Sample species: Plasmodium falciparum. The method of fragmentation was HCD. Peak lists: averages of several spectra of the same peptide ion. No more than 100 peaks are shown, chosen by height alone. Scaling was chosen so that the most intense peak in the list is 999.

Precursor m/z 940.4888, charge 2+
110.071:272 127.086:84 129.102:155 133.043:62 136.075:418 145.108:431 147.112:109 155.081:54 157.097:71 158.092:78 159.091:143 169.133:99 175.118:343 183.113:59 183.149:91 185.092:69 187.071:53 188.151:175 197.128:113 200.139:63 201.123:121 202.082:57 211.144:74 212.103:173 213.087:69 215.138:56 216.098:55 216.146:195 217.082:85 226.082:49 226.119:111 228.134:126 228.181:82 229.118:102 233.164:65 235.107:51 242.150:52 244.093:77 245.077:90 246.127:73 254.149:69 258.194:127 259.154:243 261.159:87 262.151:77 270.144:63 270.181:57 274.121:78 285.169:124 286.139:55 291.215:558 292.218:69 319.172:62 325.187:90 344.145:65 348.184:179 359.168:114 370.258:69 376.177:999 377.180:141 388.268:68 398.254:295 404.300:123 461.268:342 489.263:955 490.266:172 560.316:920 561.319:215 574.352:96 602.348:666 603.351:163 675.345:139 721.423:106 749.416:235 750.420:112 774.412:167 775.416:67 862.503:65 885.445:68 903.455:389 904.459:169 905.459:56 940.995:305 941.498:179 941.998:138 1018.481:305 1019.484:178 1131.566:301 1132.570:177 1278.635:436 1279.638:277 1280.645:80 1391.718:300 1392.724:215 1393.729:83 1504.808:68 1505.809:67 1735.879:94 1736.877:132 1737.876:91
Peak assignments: y1 +R at 175.118, y2 +S at 262.151, y3 +G at 319.172, y6 +AIG at 560.316, y7 +D at 675.345, y8 +V at 774.412, y9 +E at 903.455, y10 +D at 1018.481, y11 +I at 1131.566, y12 +F at 1278.635, b1 +(+144.10)-A at 216.146, b2 +C(+57.02) at 376.177, b3 +I at 489.263, b4 +L at 602.348, b5 +F at 749.416, b6 +I at 862.503, y1-NH3 at 158.092, y4-NH3 at 359.168, y9-H2O at 885.445, a1 at 188.151, a2 at 348.184, a3 at 461.268, a4 at 574.352, a5 at 721.423, internal-DA at 187.071, internal-ID-CO at 201.123, internal-GGS at 202.082, internal-DE-CO at 217.082, internal-IGG at 228.134, internal-ID at 229.118, internal-LF-CO at 233.164, internal-AIG at 242.150, internal-DE at 245.077, internal-C(+57.02)I-CO at 246.127, internal-LF at 261.159, internal-C(+57.02)I at 274.121, internal-VDA at 286.139, internal-DEV at 344.145, C(cam) immonium at 133.043, cleaved tag at 145.108, b2 isotope at 377.180, b3 isotope at 490.266, y6 isotope at 561.319, b4 isotope at 603.351, b5 isotope at 750.420, y8 isotope at 775.416, y9 isotope at 904.459, y9 2nd isotope at 905.459, y10 isotope at 1019.484, y11 isotope at 1132.570, y12 isotope at 1279.638, y12 2nd isotope at 1280.645
Candidate: (+144.10)-AC(+57.02)ILFIDEVDAIGGSR (confident)
Modifications: an iTRAQ 4-plex tag on the N-terminus and carbamidomethylation on C2
Share of listed intensity explained: 63%